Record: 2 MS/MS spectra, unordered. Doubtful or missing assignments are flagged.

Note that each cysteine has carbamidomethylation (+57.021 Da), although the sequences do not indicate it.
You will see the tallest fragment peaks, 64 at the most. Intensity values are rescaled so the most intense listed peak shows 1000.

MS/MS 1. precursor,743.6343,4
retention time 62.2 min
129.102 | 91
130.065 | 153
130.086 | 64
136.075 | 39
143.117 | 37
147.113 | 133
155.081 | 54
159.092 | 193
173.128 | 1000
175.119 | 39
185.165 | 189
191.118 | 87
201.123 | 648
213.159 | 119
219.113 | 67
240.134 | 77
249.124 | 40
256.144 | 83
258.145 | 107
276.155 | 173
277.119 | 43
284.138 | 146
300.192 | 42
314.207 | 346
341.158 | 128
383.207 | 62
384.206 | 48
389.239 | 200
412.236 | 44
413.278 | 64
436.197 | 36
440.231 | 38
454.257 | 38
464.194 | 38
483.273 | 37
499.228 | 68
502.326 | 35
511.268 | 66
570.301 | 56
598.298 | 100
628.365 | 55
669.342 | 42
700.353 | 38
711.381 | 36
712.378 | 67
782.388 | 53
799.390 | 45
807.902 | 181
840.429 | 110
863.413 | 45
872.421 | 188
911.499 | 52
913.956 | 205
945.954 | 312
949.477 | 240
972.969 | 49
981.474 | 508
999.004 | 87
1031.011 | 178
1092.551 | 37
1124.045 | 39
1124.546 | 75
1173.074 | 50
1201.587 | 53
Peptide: SIIVSAGPWVAFEQSNFRGEM[+15.9949]FILEK (prob. 0.99)
Formula: C137H207N33O39S
Mass error: +4.4 ppm
Intensity explained: 83%
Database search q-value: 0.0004
Taxon: Homo sapiens
Residues the ladder does not order: S1-I2, S5-G7, Q14-S15, N16-F22
Marked peaks: 129.102 [y1-18], 130.086 [y1-17], 147.113 [y1], 155.081 [internal-GP], 159.092 [W immonium], 173.128 [a2], 185.165 [internal-IV-28], 191.118 [internal-AF-28], 201.123 [b2], 213.159 [internal-IV], 219.113 [internal-AF], 249.124 [internal-FE-28], 256.144 [internal-PW-28], 258.145 [y2-18], 276.155 [y2], 277.119 [internal-FE], 284.138 [internal-PW], 300.192 [internal-IVS], 314.207 [b3], 341.158 [internal-GPW], 383.207 [internal-PWV], 389.239 [y3], 413.278 [b4], 440.231 [internal-GPWV], 502.326 [y4], 628.365 [b7], 700.353 [y11^2+], 799.390 [y13-17^2+], 807.902 [y13^2+], 863.413 [y14-18^2+], 872.421 [y14^2+], 911.499 [b9], 913.956 [y15-64^2+], 945.954 [y15^2+], 949.477 [y16-64^2+], 972.969 [y16-17^2+], 981.474 [y16^2+], 999.004 [y17-64^2+], 1031.011 [y17^2+], 1124.045 [y18^2+], 1124.546 [y18^2+ isotope]

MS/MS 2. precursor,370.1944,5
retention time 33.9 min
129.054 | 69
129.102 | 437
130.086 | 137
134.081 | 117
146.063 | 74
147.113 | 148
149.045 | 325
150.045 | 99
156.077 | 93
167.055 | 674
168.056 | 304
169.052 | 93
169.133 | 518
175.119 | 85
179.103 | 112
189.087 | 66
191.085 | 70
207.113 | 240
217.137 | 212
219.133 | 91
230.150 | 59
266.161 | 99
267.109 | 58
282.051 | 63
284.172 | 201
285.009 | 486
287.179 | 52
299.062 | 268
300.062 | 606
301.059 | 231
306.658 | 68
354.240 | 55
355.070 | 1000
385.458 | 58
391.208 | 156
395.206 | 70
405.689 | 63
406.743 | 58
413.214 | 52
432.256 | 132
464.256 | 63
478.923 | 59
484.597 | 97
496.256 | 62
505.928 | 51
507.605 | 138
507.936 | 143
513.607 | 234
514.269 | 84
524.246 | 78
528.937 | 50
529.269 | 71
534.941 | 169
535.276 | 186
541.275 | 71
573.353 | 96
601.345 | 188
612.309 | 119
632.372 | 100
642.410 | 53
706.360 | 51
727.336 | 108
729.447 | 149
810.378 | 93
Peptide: LMSFRPIKM[+15.9949]DAQEHK (prob. 0.80) / LM[+15.9949]SFRPIKMDAQEHK (prob. 0.15)
Too few site-determining ions to place the modification firmly.
Taxon: Homo sapiens
Marked peaks (top candidate): 129.102 [y1-18], 130.086 [y1-17], 147.113 [y1], 207.113 [y3^2+], 217.137 [a2], 266.161 [y2-18], 284.172 [y2], 306.658 [y5^2+], 395.206 [y3-18], 413.214 [y3], 505.928 [y12^3+], 524.246 [y4-17], 534.941 [y13^3+], 535.276 [y13^3+ isotope], 541.275 [y4], 612.309 [y5], 727.336 [y6], 810.378 [y7-64]

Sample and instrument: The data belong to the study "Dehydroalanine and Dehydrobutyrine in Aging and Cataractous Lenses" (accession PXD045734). The origin of the sample is Homo sapiens. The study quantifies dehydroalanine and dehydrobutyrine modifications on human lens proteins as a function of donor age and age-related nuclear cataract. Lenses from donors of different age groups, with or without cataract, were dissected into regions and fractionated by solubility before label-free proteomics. Digestion protease: trypsin. Fragmentation: HCD; instrument: Q Exactive.